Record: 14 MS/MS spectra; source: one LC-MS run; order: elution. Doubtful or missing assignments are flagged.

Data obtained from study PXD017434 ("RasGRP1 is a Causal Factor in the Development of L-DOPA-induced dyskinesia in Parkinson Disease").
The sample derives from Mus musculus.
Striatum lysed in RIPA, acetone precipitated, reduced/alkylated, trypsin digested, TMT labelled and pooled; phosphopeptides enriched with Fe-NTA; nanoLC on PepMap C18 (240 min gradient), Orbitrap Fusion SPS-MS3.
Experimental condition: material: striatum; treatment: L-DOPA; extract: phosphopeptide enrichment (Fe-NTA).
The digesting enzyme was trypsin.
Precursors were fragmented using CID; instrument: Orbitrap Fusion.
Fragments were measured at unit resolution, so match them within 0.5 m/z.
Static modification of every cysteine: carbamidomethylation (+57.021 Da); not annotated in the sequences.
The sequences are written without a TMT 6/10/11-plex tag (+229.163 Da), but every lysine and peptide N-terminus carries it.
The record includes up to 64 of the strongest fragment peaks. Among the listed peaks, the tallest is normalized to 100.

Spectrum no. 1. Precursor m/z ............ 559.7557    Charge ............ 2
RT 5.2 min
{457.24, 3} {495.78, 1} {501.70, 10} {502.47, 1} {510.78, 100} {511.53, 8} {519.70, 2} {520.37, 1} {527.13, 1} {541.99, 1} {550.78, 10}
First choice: ASS(+79.97)SGSASR [20%]; alternatively AS(+79.97)SSGSASR [15%]; alternatively ASSS(+79.97)GSASR [10%]; alternatively ASSSGS(+79.97)ASR [5%]; alternatively other [50%]
Positional isomers that this scan does not fully resolve.
Explained peaks for the first candidate: 510.78: parent-98^2+; 550.78: parent-18^2+; 457.24: b3-98

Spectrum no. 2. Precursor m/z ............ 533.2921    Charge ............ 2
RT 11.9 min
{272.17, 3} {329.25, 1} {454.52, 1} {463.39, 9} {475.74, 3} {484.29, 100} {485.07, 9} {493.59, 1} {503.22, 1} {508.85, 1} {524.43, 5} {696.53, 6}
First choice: VRT(+79.97)AGPR [95%]
Mods: phosphorylation on T3
Error: +0.2 ppm
Bonds covered: 1 of 6
Order not fixed by the main ion series: V1-G5, P6-R7
Explained peaks: 484.29: parent-98^2+; 696.53: b5-98; 524.43: parent-18^2+; 272.17: y2

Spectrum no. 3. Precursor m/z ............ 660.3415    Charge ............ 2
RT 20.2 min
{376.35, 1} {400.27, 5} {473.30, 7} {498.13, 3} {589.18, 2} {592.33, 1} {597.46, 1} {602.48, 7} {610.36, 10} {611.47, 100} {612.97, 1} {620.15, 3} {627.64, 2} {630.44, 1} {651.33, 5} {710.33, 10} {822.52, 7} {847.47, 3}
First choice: TS(+79.97)PDHPK [90%]; alternatively T(+79.97)SPDHPK [10%]
Positional isomers that this scan does not fully resolve.
Mods: phosphorylation on S2
Error: -0.3 ppm
Bonds covered: 4 of 6
Order not fixed by the main ion series: T1-S2, P3-D4
Explained peaks for the first candidate: 611.47: parent-98^2+; 610.36: y3; 710.33: b4; 822.52: y5; 473.30: y2; 651.33: parent-18^2+; 400.27: b2-98; 498.13: b2; 847.47: b5; 376.35: y1

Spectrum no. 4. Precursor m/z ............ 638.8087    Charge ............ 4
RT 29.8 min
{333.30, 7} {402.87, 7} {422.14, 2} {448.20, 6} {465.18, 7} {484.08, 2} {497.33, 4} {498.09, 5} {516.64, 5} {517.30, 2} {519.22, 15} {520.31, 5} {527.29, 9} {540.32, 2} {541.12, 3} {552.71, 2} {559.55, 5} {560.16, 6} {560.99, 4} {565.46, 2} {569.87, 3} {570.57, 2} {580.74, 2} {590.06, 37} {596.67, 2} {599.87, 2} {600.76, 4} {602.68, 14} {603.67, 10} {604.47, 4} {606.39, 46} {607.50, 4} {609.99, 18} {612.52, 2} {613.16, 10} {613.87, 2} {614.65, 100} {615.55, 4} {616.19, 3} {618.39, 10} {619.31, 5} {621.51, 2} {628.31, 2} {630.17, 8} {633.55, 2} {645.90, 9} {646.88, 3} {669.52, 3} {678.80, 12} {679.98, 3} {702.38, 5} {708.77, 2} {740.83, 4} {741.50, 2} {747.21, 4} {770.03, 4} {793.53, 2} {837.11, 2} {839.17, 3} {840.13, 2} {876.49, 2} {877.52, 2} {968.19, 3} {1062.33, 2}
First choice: KQHRES(+79.97)GEGEEEVADSAR [99%]
Mods: phosphorylation on S6
Error: -0.5 ppm
Bonds covered: 6 of 17
Order not fixed by the main ion series: K1-E10, S16-R18
Explained peaks: 614.65: parent-98^4+; 519.22: y5; 602.68: b11^3+; 678.80: b13^3+; 618.39: y6; 527.29: b10-98^3+; 645.90: b12^3+; 333.30: y3; 448.20: y4; 520.31: y5 M+1; 876.49: y8

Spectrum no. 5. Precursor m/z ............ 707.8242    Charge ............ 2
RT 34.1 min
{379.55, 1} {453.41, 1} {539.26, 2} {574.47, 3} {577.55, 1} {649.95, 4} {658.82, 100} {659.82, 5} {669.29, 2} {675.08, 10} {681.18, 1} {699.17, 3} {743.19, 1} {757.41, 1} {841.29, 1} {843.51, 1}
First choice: ASGEPS(+79.97)VESSR [25%]; alternatively ASGEPSVES(+79.97)SR [15%]; alternatively ASGEPSVESS(+79.97)R [15%]; alternatively other [45%]
Positional isomers that this scan does not fully resolve.
Explained peaks for the first candidate: 658.82: parent-98^2+; 574.47: b4; 699.17: parent-18^2+

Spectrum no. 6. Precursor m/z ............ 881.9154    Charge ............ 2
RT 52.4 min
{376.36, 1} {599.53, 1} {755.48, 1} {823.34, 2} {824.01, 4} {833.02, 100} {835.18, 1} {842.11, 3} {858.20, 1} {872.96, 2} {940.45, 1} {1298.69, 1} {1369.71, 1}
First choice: HYS(+79.97)QDCSSIK [90%]
Mods: phosphorylation on S3
Error: -0.0 ppm
Bonds covered: 2 of 9
Order not fixed by the main ion series: H1-D5, C6-I9
Explained peaks: 833.02: parent-98^2+; 823.34: y5; 940.45: b5; 376.36: y1; 599.53: b3-98; 1298.69: y9-98

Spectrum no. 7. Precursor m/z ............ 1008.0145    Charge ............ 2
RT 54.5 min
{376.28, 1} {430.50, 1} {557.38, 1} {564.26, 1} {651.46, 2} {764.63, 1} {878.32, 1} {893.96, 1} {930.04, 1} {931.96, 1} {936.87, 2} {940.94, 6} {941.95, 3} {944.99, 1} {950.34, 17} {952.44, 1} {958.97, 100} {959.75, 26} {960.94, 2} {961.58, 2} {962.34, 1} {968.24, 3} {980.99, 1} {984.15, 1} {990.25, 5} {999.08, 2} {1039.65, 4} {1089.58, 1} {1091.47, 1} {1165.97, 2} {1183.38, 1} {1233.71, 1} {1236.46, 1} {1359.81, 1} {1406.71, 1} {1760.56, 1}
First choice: ISQHGGS(+79.97)STSLSSTK [75%]; alternatively IS(+79.97)QHGGSSTSLSSTK [15%]; alternatively ISQHGGSS(+79.97)TSLSSTK [5%]
Positional isomers that this scan does not fully resolve.
Explained peaks for the first candidate: 958.97: parent-98^2+; 1039.65: y8; 999.08: parent-18^2+; 651.46: y4; 1359.81: y12-98

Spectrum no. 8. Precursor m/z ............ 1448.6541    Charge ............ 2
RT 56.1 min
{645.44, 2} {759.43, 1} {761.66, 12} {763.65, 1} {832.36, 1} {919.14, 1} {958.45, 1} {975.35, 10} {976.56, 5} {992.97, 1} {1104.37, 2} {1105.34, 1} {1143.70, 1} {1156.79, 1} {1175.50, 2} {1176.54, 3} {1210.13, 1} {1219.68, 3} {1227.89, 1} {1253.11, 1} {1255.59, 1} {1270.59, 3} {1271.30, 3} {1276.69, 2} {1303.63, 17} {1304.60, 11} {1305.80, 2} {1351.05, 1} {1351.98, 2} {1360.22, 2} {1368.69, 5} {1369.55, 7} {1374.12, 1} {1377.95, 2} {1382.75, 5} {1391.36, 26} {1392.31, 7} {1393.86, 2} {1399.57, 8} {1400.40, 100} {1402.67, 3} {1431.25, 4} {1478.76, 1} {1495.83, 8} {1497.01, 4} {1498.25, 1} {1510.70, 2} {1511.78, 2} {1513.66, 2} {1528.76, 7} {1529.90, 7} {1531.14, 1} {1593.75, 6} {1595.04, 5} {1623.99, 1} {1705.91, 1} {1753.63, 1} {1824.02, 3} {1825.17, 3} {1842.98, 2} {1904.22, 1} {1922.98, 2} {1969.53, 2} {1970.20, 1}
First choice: DGGGENTDEAQPQPQSQS(+79.97)PSSNK [55%]; alternatively DGGGENTDEAQPQPQS(+79.97)QSPSSNK [40%]
Positional isomers that this scan does not fully resolve.
Explained peaks for the first candidate: 1303.63: b11; 761.66: y5; 1304.60: b11 M+1; 975.35: b8; 1495.83: y12-98; 1528.76: b13; 1529.90: b13 M+1; 1593.75: y12; 1368.69: y10; 1382.75: b12-18; 1497.01: y12-98 M+1; 1825.17: y15-98 M+1; 1824.02: y15-98; 1270.59: y10-98; 1219.68: y20^2+; 1510.70: b13-18; 1104.37: b9; 1105.34: b9 M+1

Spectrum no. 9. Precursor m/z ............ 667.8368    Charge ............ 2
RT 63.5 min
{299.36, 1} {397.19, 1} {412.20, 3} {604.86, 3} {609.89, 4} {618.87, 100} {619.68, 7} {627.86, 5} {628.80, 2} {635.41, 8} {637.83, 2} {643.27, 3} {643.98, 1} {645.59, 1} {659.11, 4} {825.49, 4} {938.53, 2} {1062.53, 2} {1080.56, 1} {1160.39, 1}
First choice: S(+79.97)IPHITSDR [90%]
Mods: phosphorylation on S1
Error: -0.3 ppm
Bonds covered: 2 of 8
Order not fixed by the main ion series: P3-R9
Explained peaks: 618.87: parent-98^2+; 825.49: y7; 659.11: parent-18^2+; 412.20: b2-98; 1062.53: b8-98; 397.19: b1

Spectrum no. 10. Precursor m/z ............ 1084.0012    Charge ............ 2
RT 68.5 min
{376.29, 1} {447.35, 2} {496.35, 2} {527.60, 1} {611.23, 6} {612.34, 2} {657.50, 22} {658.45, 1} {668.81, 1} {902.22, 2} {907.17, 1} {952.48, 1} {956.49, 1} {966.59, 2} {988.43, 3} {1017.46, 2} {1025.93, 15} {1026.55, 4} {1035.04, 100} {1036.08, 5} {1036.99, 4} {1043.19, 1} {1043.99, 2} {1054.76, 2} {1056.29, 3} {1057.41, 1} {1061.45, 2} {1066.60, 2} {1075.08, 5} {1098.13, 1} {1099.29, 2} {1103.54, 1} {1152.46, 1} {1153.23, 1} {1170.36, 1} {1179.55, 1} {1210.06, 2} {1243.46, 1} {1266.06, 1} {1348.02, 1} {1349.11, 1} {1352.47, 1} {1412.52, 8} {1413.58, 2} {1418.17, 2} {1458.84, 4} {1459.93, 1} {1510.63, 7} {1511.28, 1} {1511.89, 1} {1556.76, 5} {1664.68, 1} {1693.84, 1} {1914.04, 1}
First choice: HEDGTQS(+79.97)DSEDPLAK [55%]; alternatively HEDGT(+79.97)QSDSEDPLAK [40%]
Positional isomers that this scan does not fully resolve.
Explained peaks for the first candidate: 1035.04: parent-98^2+; 657.50: y4; 1412.52: b11-98; 1510.63: b11; 611.23: b3; 1075.08: parent-18^2+; 1556.76: y12; 1458.84: y12-98; 447.35: y2; 1413.58: b11-98 M+1; 612.34: b3 M+1; 376.29: y1; 1693.84: b14-98; 658.45: y4 M+1; 1459.93: y12-98 M+1

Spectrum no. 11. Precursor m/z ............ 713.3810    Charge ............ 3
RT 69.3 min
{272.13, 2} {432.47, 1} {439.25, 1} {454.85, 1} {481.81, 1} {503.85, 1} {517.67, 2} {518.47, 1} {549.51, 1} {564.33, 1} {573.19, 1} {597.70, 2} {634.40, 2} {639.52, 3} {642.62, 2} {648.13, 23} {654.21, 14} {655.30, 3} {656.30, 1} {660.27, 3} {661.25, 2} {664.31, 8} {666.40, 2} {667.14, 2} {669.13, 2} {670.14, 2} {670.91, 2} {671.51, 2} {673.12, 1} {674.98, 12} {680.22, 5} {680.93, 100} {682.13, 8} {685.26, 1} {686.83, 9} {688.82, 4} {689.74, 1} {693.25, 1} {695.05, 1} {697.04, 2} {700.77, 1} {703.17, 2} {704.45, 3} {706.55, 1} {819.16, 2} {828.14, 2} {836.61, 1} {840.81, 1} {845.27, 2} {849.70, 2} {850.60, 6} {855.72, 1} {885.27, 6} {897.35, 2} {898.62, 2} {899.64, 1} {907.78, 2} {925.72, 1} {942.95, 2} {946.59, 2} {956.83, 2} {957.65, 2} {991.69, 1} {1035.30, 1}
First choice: LPGNRPTS(+79.97)PKIS(+79.97)PR [90%]; alternatively LPGNRPT(+79.97)SPKIS(+79.97)PR [10%]
Positional isomers that this scan does not fully resolve.
Mods: phosphorylation on S8 and phosphorylation on S12
Error: -0.2 ppm
Bonds covered: 2 of 13
Order not fixed by the main ion series: L1-R5, P6-S12, P13-R14
Explained peaks for the first candidate: 680.93: parent-98^3+; 686.83: y9^2+; 885.27: b12-98^2+; 272.13: y2

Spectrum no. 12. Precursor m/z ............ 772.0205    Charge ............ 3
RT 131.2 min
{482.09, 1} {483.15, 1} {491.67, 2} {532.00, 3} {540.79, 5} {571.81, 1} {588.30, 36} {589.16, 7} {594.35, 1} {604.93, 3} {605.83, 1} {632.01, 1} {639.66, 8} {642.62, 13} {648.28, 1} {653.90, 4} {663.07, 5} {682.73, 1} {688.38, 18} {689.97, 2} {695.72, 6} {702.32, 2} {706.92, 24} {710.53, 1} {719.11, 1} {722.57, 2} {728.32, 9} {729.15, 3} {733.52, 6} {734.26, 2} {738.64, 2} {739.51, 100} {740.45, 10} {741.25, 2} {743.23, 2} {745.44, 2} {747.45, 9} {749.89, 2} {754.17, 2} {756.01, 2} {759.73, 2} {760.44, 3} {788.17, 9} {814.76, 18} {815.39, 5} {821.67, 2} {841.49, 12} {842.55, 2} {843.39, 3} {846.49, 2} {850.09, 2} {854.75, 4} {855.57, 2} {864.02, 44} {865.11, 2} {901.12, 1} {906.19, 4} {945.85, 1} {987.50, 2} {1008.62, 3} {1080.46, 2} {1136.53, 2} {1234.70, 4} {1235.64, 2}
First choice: SGQAS(+79.97)PSRPES(+79.97)PRPPFDL [75%]; alternatively S(+79.97)GQASPSRPES(+79.97)PRPPFDL [25%]
Positional isomers that this scan does not fully resolve.
Explained peaks for the first candidate: 864.02: b13^2+; 588.30: y5; 814.76: b13-98^2+; 688.38: b11-98^2+; 841.49: y7; 788.17: y13^2+; 589.16: y5 M+1; 653.90: b10^2+; 1234.70: y10; 604.93: b10-98^2+; 1008.62: y8; 842.55: y7 M+1; 1235.64: y10 M+1

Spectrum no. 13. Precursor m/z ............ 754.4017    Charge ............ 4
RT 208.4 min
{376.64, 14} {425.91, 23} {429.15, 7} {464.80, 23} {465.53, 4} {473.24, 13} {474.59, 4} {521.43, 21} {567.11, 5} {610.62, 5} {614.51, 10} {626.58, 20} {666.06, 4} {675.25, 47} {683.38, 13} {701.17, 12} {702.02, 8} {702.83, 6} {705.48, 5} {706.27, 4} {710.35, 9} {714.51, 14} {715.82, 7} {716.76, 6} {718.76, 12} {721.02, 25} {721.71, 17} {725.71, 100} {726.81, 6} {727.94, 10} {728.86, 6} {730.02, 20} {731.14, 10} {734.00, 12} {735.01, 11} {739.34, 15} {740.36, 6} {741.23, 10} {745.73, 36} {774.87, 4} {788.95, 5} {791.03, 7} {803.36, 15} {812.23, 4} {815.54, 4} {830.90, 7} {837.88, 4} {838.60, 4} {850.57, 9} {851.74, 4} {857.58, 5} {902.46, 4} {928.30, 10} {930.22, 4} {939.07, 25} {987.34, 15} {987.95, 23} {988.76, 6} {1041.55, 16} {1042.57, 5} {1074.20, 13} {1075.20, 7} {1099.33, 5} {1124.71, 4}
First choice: ASLLDQALPNDVLFSSTYPS(+79.97)LPK [70%]; alternatively ASLLDQALPNDVLFSS(+79.97)TYPSLPK [5%]; alternatively ASLLDQALPNDVLFS(+79.97)STYPSLPK [5%]; alternatively other [20%]
Positional isomers that this scan does not fully resolve.
Explained peaks for the first candidate: 675.25: b11-18^2+; 939.07: y14^2+; 425.91: y5^2+; 987.95: y15^2+; 730.02: parent-98^4+; 1041.55: b8; 473.24: y2; 1074.20: b18-18^2+; 734.00: b12^2+; 614.51: b4; 928.30: b7; 850.57: y5; 1042.57: b8 M+1; 857.58: b6; 774.87: y11^2+; 851.74: y5 M+1

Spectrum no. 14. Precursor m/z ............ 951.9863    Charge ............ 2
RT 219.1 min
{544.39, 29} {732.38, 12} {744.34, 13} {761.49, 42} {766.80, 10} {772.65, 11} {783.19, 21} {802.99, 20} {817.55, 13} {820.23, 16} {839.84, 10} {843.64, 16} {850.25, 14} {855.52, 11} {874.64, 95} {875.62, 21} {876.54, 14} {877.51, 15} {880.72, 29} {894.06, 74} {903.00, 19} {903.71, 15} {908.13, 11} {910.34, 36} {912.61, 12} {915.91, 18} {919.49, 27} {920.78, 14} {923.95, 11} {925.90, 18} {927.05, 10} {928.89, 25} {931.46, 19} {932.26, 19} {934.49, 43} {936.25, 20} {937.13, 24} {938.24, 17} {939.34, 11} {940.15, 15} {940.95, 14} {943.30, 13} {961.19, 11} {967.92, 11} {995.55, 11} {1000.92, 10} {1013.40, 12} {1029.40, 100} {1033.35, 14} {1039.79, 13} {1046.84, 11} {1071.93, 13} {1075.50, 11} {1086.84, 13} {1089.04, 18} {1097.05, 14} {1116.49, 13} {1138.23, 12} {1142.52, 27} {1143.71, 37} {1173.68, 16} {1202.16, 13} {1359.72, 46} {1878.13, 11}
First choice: VLTAFLPDSSVSGTS(+79.97)L [85%]; alternatively other [15%]
Mods: phosphorylation on S15
Error: -0.5 ppm
Bonds covered: 6 of 15
Order not fixed by the main ion series: V1-F5, S10-V11, S12-L16
Explained peaks: 1029.40: y10; 874.64: b6; 1359.72: b11; 761.49: b5; 544.39: y5; 1142.52: y11; 875.62: b6 M+1; 932.26: y9; 903.00: parent-98^2+; 931.46: y10-98; 1173.68: b9; 817.55: y8; 943.30: parent-18^2+; 1086.84: b8